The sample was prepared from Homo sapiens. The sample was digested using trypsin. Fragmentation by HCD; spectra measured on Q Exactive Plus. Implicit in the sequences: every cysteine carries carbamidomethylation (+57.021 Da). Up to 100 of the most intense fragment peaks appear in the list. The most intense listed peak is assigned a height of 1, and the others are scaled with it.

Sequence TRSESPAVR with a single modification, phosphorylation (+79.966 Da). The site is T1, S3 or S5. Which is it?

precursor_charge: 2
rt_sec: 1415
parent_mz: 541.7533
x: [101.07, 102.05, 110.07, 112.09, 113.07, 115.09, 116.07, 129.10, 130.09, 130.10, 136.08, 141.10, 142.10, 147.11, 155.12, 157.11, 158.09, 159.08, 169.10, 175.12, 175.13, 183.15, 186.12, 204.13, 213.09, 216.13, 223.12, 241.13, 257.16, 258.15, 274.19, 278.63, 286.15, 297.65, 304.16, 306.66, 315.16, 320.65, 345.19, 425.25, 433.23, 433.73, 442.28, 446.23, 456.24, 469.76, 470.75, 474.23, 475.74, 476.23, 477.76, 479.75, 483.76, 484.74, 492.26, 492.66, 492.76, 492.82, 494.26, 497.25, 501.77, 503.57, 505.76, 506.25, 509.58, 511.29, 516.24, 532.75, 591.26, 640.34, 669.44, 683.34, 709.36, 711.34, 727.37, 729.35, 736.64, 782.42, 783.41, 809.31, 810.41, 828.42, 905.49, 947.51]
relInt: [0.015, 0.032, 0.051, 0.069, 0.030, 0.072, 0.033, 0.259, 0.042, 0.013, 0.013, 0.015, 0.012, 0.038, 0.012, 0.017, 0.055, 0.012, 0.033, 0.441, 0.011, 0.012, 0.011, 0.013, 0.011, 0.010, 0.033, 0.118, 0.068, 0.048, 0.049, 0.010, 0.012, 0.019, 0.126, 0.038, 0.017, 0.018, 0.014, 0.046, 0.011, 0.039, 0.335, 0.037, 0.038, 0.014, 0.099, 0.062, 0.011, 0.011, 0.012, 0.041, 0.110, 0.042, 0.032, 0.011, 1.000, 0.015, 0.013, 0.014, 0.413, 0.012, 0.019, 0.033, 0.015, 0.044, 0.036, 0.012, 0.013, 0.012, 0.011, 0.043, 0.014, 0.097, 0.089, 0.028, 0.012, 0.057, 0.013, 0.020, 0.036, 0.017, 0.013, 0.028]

The evidence from b3 at 345.19 and b4 at 474.23 fits S5 and not S3. Placement on S5 fits b2 at 258.15, b3 at 345.19 and b4 at 474.23; placement on T1 does not. S5 bears the modification, and the peptide is TRSES[Phospho]PAVR.

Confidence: 99%
Assignments:
E immonium 102.05
R-NH3 immonium 112.09
int PA-CO 141.10
y1-H2O 157.11
y1-NH3 158.09
int PA 169.10
y1 175.12
b2-NH3 241.13
y2-NH3 257.16
b2 258.15
y2 274.19
b6-H3PO4²⁺ 320.65
b3 345.19
y4-NH3 425.25
y4 442.28
a4 446.23
b4 474.23
p-H3PO4²⁺ 492.76
y5-H3PO4 511.29
p-H2O²⁺ 532.75
y5-H2O 591.26
y6-H3PO4 640.34
b7-H3PO4 711.34
y7-H3PO4 727.37
b7 809.31
b8-H3PO4 810.41